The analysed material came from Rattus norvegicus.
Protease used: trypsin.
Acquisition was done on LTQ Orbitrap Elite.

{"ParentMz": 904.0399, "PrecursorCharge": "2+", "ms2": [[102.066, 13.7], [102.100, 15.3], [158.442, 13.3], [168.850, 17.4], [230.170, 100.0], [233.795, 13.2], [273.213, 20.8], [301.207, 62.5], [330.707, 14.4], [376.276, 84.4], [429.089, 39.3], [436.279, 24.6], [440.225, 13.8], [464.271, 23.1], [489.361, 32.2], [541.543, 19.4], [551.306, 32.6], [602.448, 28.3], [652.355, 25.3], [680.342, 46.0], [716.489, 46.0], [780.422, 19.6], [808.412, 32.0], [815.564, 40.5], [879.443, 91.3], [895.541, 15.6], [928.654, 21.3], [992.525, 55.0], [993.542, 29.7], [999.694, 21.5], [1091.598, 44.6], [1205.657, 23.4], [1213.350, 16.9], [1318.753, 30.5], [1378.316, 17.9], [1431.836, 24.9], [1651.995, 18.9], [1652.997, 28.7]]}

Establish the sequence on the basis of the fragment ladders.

Precursor: m/z 904.0399; charge: 2+; neutral mass: 1806.065 Da.

We read the y series from the C-terminus, starting from water plus a proton (19.018):
y1 376.276: +357.258 = K(+229.16)
y2 489.361: +113.085 = L/I
y3 602.448: +113.087 = L/I
y4 716.489: +114.041 = N
y5 815.564: +99.075 = V
y6 928.654: +113.090 = L/I
y7 999.694: +71.040 = A
From the last y ion up to MH+: 807.38 = unidentified residues

Reading the b ions from the N-terminus, with a proton (1.007) as the start:
b1 301.207: +300.200 = A with the terminal +229.16
b2 464.271: +163.064 = Y
b3 551.306: +87.035 = S
b4 680.342: +129.036 = E
b5 808.412: +128.070 = Q
b6 879.443: +71.031 = A
b7 992.525: +113.082 = L/I
b8 1091.598: +99.073 = V
b9 1205.657: +114.059 = N
From the final b ion to the full peptide (MH+, water subtracted): 583.40 = unidentified residues

Sequence matched: [TMT6plex]-AYSEQAIVNLLK[TMT6plex] (theoretical mass 1806.066 Da). The ladders do not distinguish L from I.

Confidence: firm, 99%
Peak assignments:
376.276	y(1) +K[TMT6plex]
489.361	y(2) +L
602.448	y(3) +L
716.489	y(4) +N
815.564	y(5) +V
928.654	y(6) +I
999.694	y(7) +A
301.207	b(1) +[TMT6plex]-A
464.271	b(2) +Y
551.306	b(3) +S
680.342	b(4) +E
808.412	b(5) +Q
879.443	b(6) +A
992.525	b(7) +I
1091.598	b(8) +V
1205.657	b(9) +N
273.213	a(1)
436.279	a(2)
652.355	a(4)
895.541	p-NH3++
230.170	cleaved tag